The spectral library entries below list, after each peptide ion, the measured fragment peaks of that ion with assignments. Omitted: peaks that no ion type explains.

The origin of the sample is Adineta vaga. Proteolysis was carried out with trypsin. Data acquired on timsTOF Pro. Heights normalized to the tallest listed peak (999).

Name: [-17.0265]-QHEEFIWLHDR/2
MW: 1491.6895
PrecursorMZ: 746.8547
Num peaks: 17
249.099 185 b(2)+
290.147 113 y(2)+
378.141 327 b(3)+
427.206 362 y(3)+
479.189 134 a(4)+
507.183 738 b(4)+
540.289 574 y(4)+
626.258 230 a(5)+
654.252 648 b(5)+
726.369 999 y(5)+
739.346 172 a(6)+
767.337 381 b(6)+
839.452 523 y(6)+
953.417 106 b(7)+
986.521 349 y(7)+
1115.560 245 y(8)+
1244.597 160 y(9)+
Estimated confidence: high

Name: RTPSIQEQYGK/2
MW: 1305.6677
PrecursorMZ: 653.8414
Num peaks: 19
258.108 117 QE internal
367.200 331 y(3)+
406.720 419 b(7)++
478.234 146 y(4)-NH3+
495.255 249 y(4)+
527.333 165 a(5)+
543.770 114 b(9)-NH3++
555.327 494 b(5)+
580.790 144 b(10)++
624.294 133 y(5)+
645.331 555 precursor-NH3++
683.383 617 b(6)+
784.435 269 a(7)+
795.396 123 b(7)-NH3+
812.429 746 b(7)+
940.486 999 b(8)+
1049.530 131 y(9)+
1103.543 228 b(9)+
1160.575 252 b(10)+
Estimated confidence: high